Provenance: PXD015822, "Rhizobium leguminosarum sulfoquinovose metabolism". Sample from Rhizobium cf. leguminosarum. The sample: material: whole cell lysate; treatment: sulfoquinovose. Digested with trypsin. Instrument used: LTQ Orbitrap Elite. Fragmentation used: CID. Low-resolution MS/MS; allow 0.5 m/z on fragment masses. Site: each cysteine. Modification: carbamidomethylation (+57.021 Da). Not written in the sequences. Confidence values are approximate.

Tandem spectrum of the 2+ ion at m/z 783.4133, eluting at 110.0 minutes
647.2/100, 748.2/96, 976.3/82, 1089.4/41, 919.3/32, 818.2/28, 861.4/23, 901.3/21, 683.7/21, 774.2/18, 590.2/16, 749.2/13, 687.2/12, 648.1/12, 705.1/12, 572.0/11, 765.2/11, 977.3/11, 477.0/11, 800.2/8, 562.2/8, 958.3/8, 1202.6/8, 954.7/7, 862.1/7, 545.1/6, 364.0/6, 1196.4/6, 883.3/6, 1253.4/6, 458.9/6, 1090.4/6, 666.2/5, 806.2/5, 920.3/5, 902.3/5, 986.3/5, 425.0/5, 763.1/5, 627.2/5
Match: FSELLDLTPFLDR 0.99
Modified residues: none; Formula: C73H112N16O22; Monoisotopic mass: 1564.8137 Da; Precursor mass error: -1.1 ppm; Share of listed intensity explained: 87%; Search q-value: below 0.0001; Precursor neutral mass: 1564.812 Da; Stretches of unproven order: F1-S2, P9-R13
Peak identities: 364.0 = b3 | 458.9 = b4-H2O | 477.0 = b4 | 545.1 = y9(2+) | 562.2 = a5 | 572.0 = b5-H2O | 590.2 = b5 | 647.2 = y5 | 648.1 = y5 13C | 666.2 = y11(2+) | 687.2 = b6-H2O | 705.1 = b6 | 748.2 = y6 | 749.2 = y6 13C | 774.2 = precursor-H2O(2+) | 800.2 = b7-H2O | 818.2 = b7 | 861.4 = y7 | 901.3 = b8-H2O | 919.3 = b8 | 920.3 = b8 13C | 958.3 = y8-H2O | 976.3 = y8 | 977.3 = y8 13C | 1089.4 = y9 | 1090.4 = y9 13C | 1202.6 = y10